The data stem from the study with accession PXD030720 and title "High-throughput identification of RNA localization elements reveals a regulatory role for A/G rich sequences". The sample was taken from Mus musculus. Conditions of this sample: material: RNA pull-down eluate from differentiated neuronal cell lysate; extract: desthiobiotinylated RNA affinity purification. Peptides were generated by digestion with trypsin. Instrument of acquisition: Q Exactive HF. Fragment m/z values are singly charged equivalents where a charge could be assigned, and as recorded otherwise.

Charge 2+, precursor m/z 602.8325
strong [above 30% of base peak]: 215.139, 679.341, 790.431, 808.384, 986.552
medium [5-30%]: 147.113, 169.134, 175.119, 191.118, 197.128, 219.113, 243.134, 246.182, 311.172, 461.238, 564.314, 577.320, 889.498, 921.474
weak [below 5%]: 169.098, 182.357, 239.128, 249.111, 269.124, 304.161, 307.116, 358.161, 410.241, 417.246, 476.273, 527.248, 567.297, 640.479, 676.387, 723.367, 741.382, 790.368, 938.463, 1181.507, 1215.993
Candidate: FAPVNVTTEVK
Certainty: near certain
Other candidates: none
Molecular formula: C55H89N13O17
Theoretical neutral mass: 1203.6499 Da
Precursor mass error: +0.4 ppm
Explained intensity: 41%
Bond coverage: 8 of 10
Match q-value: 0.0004
Protein: Elongation factor 1-alpha 1 (Eef1a1, P10126)
Position in protein: 280-290
Measured neutral mass: 1203.650 Da
Explained peaks: 147.113 (y1) | 191.118 (a2) | 219.113 (b2) | 246.182 (y2) | 311.172 (internal PVN) | 410.241 (internal PVNV) | 476.273 (y4) | 577.320 (y5) | 676.387 (y6) | 790.431 (y7) | 889.498 (y8) | 986.552 (y9)